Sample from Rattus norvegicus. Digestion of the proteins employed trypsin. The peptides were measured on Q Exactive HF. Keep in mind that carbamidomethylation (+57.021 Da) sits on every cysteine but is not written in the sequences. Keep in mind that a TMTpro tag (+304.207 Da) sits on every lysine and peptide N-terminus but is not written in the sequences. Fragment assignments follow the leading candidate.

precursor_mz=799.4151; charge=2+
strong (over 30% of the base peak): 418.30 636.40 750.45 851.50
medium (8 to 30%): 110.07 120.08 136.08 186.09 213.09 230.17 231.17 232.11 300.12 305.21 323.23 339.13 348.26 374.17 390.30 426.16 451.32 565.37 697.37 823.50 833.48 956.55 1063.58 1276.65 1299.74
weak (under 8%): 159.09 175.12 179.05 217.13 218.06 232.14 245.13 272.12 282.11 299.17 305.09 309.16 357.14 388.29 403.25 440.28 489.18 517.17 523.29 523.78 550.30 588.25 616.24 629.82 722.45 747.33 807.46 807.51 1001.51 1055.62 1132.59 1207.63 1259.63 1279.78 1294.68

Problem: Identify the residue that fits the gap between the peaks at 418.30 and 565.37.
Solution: The gap amounts to 147.07; the matching residue is phenylalanine (F) at residue mass 147.07.

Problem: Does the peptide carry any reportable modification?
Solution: No.

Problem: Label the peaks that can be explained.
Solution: 231.17 (y2 +VL) | 747.33 (y7) | 418.30 (b1 +I) | 565.37 (b2 +F) | 636.40 (b3 +A) | 750.45 (b4 +N) | 851.50 (b5 +T) | 1063.58 (b7 +PD) | 1207.63 (b9 +SG) | 833.48 (b5-H2O) | 1132.59 (b8-H2O) | 390.30 (a1) | 722.45 (a4) | 823.50 (a5) | 186.09 (internal AN) | 213.09 (internal PD) | 218.06 (internal GC) | 282.11 (internal PDS-H2O) | 300.12 (internal PDS) | 305.09 (internal SGC) | 357.14 (internal PDSG) | 517.17 (internal PDSGC) | 616.24 (internal PDSGCV) | 120.08 (imm F) | 305.21 (intact tag)

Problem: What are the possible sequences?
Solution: IFANTPDSGCVL
Reliability: 0.99

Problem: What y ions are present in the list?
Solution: y2 and y7.

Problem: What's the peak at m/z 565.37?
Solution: Ion: b2. m/z: 565.37. Corresponds to the first 2 residues (IF), charge 1+.